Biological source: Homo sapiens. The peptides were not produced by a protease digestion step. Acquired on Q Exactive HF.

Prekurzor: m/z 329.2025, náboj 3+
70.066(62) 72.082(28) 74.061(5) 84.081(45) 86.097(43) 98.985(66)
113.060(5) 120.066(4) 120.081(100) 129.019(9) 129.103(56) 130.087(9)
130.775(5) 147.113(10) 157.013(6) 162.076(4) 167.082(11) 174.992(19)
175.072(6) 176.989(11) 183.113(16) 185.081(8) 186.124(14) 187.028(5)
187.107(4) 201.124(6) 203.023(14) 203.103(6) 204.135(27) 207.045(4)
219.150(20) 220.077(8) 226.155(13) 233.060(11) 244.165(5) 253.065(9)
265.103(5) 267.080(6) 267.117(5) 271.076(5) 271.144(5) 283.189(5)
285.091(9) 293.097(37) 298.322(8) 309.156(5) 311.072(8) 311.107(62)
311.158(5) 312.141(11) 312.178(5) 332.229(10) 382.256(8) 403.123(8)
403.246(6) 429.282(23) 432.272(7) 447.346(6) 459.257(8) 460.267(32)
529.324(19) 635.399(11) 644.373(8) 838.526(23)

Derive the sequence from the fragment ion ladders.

The neutral mass is 984.586 Da for the 3+ precursor at m/z 329.2025.

The y series goes from the C-terminus, and its starting value is water plus a proton (19.018):
y1 147.113: +128.095 = K
y2 204.135: +57.022 = G
y3 332.229: +128.094 = K
y4 429.282: +97.053 = P
y ion 838.526: +409.244 = a gap, left open
End of the y ladder to MH+: 147.07 = F

b ions: N-terminus first, starting mass one proton (1.007):
b ion 403.246: +402.239 = a gap, left open
b ion 460.267: +57.021 = G

Joining the ladders at b 403.246 and y 838.526: 255.17 = a gap, perhaps R + V
Joining the ladders at b 460.267 and y 429.282: 97.05 = P

So far the sequence reads F[255.17 Da]GPPKGK, with masses in place of the unread parts.

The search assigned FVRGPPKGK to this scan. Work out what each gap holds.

The gap of 255.17 is VR, calculated 255.170.
Its calculated mass is 984.587 Da, and the precursor gives 984.586.

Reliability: very strong
Peaks accounted for:
70.07,immonium P
72.08,immonium V
74.06,y1(2+)
84.08,immonium K-17
120.08,immonium F
129.10,y1-18
130.09,y1-17
147.11,y1
186.12,y2-18
187.11,y2-17
204.14,y2
219.15,a2
332.23,y3
403.25,b3
429.28,y4
432.27,a4
460.27,b4
838.53,y8